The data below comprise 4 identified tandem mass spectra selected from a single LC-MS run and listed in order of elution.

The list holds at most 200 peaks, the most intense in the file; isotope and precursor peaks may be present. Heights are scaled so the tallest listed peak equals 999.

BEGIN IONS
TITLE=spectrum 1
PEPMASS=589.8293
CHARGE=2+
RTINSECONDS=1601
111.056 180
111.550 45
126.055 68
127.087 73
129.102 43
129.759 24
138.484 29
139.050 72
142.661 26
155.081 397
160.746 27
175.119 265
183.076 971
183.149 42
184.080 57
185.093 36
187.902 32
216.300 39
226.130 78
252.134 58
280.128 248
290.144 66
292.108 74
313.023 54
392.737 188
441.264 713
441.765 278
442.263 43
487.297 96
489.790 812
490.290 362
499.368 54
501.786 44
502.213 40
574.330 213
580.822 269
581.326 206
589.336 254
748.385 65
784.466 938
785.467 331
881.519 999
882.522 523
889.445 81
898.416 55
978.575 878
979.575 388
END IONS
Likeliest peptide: [+42.0106]-TGPPPISPSKR
Reliability: secure
Not ruled out: none
PTMs: acetylation on the N-terminus | Molecular formula: C52H87N15O16 | Precursor error: -1.3 ppm | Explained intensity: 89% | Residues whose order the peaks leave open: T1-G2, P5-I6, P8-K10
What each peak is:
y1	175.119
y4	487.297
y5	574.330
y7	784.466
y7++	392.737
y8	881.519
y8++	441.264
y9	978.575
y9++	489.790
b2-H2O	183.076
b3-H2O	280.128
precursor-H2O++	580.822
internal GP-CO	127.087
internal GP	155.081
internal SP	185.093
internal GPP	252.134
internal PPPISP	589.336
b2-H2O iso1	184.080
y8++ iso1	441.765
y8++ iso2	442.263
y9++ iso1	490.290
precursor-H2O++ iso1	581.326
y7 iso1	785.467
y8 iso1	882.522
y9 iso1	979.575

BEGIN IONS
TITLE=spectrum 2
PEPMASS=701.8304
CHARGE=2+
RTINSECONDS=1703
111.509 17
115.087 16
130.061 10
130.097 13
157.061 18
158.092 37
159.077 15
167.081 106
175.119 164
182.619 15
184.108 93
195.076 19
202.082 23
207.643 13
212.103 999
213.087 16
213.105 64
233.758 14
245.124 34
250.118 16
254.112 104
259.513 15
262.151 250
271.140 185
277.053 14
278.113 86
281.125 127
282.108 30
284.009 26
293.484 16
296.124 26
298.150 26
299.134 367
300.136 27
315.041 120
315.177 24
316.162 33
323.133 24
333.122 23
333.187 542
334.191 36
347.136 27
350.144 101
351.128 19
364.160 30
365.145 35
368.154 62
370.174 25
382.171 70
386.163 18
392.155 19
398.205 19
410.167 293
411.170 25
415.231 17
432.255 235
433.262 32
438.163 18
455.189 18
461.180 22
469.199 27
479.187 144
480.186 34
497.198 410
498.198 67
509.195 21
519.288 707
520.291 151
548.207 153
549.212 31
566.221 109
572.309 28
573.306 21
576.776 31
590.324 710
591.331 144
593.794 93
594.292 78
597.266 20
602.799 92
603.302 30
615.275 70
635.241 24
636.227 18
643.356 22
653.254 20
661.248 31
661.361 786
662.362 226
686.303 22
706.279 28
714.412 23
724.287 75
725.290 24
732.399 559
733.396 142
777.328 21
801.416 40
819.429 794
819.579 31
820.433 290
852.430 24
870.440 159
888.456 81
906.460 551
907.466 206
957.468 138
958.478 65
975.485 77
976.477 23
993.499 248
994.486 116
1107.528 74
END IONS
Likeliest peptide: [-17.0265]-QSPNSSSAAASVASR
Reliability: secure
Not ruled out: none
PTMs: cyclisation to pyroglutamate on the N-terminus | Molecular formula: C55H91N19O24 | Precursor error: -1.6 ppm | Explained intensity: 82% | Residues whose order the peaks leave open: Q1-S2
What each peak is:
y1	175.119
y2	262.151
y3	333.187
y4	432.255
y5	519.288
y6	590.324
y7	661.361
y8	732.399
y9	819.429
y10	906.460
y11	993.499
y12	1107.528
y13++	602.799
b3	296.124
b4	410.167
b5	497.198
y1-NH3	158.092
y2-NH3	245.124
y3-H2O	315.177
y3-NH3	316.162
y4-NH3	415.231
y6-H2O	572.309
y7-H2O	643.356
y9-H2O	801.416
y10-H2O	888.456
y11-H2O	975.485
y13-H2O++	593.794
b3-H2O	278.113
b4-H2O	392.155
b5-H2O	479.187
b6-H2O	566.221
b7-H2O	653.254
b8-H2O	724.287
a4	382.171
internal SA	159.077
internal PN-CO	184.108
internal NS	202.082
internal PN	212.103
internal SPN-H2O	281.125
internal SPN	299.134
internal SPNS	386.163
internal PN iso1	213.105
internal SPN iso1	300.136
y3 iso1	334.191
b4 iso1	411.170
y4 iso1	433.262
b5-H2O iso1	480.186
b5 iso1	498.198
y5 iso1	520.291
y6 iso1	591.331
y13-H2O++ iso1	594.292
y13++ iso1	603.302
y7 iso1	662.362
b8-H2O iso1	725.290
y8 iso1	733.396
y9 iso1	820.433
y10 iso1	907.466

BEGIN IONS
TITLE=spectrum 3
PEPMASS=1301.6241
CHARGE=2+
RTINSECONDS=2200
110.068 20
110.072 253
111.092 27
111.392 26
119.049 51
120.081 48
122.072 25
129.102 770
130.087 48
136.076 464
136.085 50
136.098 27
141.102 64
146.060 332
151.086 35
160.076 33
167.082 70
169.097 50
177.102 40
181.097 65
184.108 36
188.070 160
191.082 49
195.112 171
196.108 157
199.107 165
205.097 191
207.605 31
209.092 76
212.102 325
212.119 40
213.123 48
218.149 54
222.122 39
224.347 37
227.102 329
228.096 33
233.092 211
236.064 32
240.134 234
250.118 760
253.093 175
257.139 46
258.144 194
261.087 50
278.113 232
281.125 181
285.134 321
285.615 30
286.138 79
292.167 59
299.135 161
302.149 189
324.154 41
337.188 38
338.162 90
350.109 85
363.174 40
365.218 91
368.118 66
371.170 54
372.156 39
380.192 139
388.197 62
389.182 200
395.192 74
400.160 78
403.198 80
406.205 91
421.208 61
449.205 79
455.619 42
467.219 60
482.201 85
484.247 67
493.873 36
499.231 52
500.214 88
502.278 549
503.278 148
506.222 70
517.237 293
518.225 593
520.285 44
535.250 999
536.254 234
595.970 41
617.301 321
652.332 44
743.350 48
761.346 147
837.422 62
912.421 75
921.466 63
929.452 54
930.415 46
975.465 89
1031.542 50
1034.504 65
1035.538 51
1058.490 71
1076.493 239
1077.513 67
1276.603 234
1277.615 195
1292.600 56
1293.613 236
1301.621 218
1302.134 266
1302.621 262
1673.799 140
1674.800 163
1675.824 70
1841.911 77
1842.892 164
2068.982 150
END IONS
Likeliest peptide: NYKEPEPAPNSVSITGSVDDHFAK
Reliability: secure
Not ruled out: none
PTMs: none | Molecular formula: C114H172N30O40 | Precursor error: -0.4 ppm | Explained intensity: 71% | Residues whose order the peaks leave open: N1-Y2, P5-E6, P7-A8, P9-V12, S13-I14, G16-D19, A23-K24
What each peak is:
y2	218.149
y3	365.218
y4	502.278
y5	617.301
y9	975.465
y10	1076.493
y12	1276.603
y16	1673.799
y16++	837.422
y18	1841.911
y18++	921.466
y20++	1034.504
b2	278.113
b3	406.205
b4	535.250
b6	761.346
b8	929.452
y1-H2O	129.102
y1-NH3	130.087
y10-H2O	1058.490
b2-NH3	261.087
b3-H2O	388.197
b3-NH3	389.182
b4-H2O	517.237
b4-NH3	518.225
b6-H2O	743.350
b8-NH3	912.421
a2	250.118
precursor-H2O++	1292.600
precursor++	1301.621
internal PA-CO	141.102
internal PA	169.097
internal PN-CO	184.108
internal EP-CO	199.107
internal EP-H2O	209.092
internal PN	212.102
internal EP	227.102
internal KE-H2O	240.134
internal DH	253.093
internal HF-CO	257.139
internal KE	258.144
internal PNS-H2O	281.125
internal HF	285.134
internal YK	292.167
internal PNS	299.135
internal PEP	324.154
internal DDH	368.118
internal PAPN	380.192
internal PEPA	395.192
internal DHF	400.160
internal YKE-H2O	403.198
internal YKE	421.208
H immonium	110.072
F immonium	120.081
Y immonium	136.076
internal HF iso1	286.138
y4 iso1	503.278
b4 iso1	536.254
y12 iso1	1277.615
y16 iso1	1674.800

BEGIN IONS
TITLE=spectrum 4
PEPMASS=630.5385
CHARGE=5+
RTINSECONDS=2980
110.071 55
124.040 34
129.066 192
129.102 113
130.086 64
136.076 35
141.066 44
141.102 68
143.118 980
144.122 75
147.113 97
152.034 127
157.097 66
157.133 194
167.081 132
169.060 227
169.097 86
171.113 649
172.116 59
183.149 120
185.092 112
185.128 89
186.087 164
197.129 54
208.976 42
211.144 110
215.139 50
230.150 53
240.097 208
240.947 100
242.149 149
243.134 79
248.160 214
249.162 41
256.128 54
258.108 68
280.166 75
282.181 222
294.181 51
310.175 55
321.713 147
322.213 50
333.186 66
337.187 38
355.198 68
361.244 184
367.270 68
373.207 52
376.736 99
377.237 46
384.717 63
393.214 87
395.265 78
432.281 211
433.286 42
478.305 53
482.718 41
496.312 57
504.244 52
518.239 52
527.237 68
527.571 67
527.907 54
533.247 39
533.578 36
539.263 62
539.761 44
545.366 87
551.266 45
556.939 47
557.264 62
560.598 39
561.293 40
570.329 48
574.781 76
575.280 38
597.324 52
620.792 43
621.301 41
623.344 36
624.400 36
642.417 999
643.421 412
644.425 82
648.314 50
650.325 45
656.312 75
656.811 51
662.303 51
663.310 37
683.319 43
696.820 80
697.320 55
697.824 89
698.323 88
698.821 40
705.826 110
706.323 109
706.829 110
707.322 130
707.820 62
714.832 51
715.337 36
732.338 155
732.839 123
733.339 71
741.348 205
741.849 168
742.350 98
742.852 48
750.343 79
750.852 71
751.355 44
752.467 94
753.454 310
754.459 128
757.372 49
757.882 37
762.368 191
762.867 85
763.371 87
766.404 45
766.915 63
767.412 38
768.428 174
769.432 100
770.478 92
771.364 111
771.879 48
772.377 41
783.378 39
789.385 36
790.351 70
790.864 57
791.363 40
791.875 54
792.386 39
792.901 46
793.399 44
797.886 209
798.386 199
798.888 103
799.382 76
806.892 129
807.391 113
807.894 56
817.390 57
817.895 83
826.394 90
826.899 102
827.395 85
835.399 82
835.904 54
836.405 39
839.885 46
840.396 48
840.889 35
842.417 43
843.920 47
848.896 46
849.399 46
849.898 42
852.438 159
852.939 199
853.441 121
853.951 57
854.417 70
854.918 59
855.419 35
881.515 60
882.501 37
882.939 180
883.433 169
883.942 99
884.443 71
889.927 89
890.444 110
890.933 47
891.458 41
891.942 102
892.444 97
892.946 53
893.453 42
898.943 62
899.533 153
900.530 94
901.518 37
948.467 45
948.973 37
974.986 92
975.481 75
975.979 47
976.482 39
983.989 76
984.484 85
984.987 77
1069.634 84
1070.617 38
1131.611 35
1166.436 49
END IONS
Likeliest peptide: AVAPTM[+15.9949]SLHGSHLYTSLPSLGLEQPLALTK
Reliability: probable
Not ruled out: none
PTMs: oxidation on M6 | Molecular formula: C141H230N36O43S | Precursor error: -2.4 ppm | Explained intensity: 50% | Residues whose order the peaks leave open: A1-V2, P4-S16, P18-S19, G21-E23
What each peak is:
y1	147.113
y2	248.160
y3	361.244
y4	432.281
y5	545.366
y6	642.417
y6++	321.713
y7	770.478
y10	1069.634
b2	171.113
b3	242.149
b16++	835.399
b17++	891.942
b19++	983.989
y1-H2O	129.102
y1-NH3	130.086
y2-H2O	230.150
y7-H2O	752.467
y7-NH3	753.454
y7-H2O++	376.736
y8-H2O	881.515
b7-H2O	656.312
b16-H2O++	826.394
b17-H2O++	882.939
b19-H2O++	974.986
a2	143.118
internal AP-CO	141.102
internal PS-CO	157.097
internal LA-CO	157.133
internal PS-H2O	167.081
internal AP	169.097
internal LP-CO	183.149
internal PS	185.092
internal LA	185.128
internal LT-H2O	197.129
internal LP	211.144
internal LT	215.139
internal EQ-H2O	240.097
internal LE	243.134
internal EQ	258.108
internal PLA	282.181
internal PSLG	355.198
internal PLAL	395.265
internal PLALT	496.312
internal PSLGLE	597.324
internal PTM[+15.9949]SLH	683.319
H immonium	110.071
Y immonium	136.076
a2 iso1	144.122
b2 iso1	172.116
y2 iso1	249.162
y6++ iso1	322.213
y7-H2O++ iso1	377.237
y4 iso1	433.286
y6 iso1	643.421
y6 iso2	644.425
y7-NH3 iso1	754.459
b16-H2O++ iso1	826.899
b16-H2O++ iso2	827.395
b16++ iso1	835.904
b16++ iso2	836.405
b17-H2O++ iso1	883.433
b17-H2O++ iso2	883.942
b17-H2O++ iso3	884.443
b17++ iso1	892.444
b17++ iso2	892.946
b17++ iso3	893.453
b19-H2O++ iso1	975.481
b19-H2O++ iso2	975.979
b19-H2O++ iso3	976.482
b19++ iso1	984.484
b19++ iso2	984.987

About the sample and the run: In terms of species, the sample is from Homo sapiens. Digestion was done with trypsin. Fragmented using HCD.